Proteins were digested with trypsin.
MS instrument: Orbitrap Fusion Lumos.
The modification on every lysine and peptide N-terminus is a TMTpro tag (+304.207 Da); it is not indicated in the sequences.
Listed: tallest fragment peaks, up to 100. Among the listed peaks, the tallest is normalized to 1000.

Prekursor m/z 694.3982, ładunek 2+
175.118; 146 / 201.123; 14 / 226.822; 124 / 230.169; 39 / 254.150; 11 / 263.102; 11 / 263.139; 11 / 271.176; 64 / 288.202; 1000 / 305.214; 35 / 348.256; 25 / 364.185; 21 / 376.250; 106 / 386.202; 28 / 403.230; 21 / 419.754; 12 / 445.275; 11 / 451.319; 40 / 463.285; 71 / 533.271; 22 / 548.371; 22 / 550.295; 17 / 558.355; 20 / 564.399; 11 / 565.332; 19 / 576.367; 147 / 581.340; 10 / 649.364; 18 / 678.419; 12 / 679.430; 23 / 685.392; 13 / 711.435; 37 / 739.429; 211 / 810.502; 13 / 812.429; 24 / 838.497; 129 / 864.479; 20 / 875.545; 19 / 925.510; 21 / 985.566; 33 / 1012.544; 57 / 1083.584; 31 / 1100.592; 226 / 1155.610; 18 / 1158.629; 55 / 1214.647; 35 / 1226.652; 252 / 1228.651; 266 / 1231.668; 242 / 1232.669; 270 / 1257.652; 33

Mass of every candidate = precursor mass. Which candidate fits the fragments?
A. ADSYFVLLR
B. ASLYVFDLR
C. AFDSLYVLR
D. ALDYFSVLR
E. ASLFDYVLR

B, that is, ASLYVFDLR.

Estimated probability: 99%
Identified fragments:
y1: 175.118
y2: 288.202
y3: 403.230
y4: 550.295
y5: 649.364
y6: 812.429
y7: 925.510
y8: 1012.544
b1: 376.250
b2: 463.285
b3: 576.367
b4: 739.429
b5: 838.497
b6: 985.566
b7: 1100.592
y2-NH3: 271.176
y3-NH3: 386.202
y4-NH3: 533.271
b2-H2O: 445.275
b3-H2O: 558.355
a1: 348.256
a3: 548.371
a4: 711.435
a5: 810.502
parent-H2O++: 685.392
int SL: 201.123
int FD: 263.102
int YV: 263.139
int SLY: 364.185
tag ion: 305.214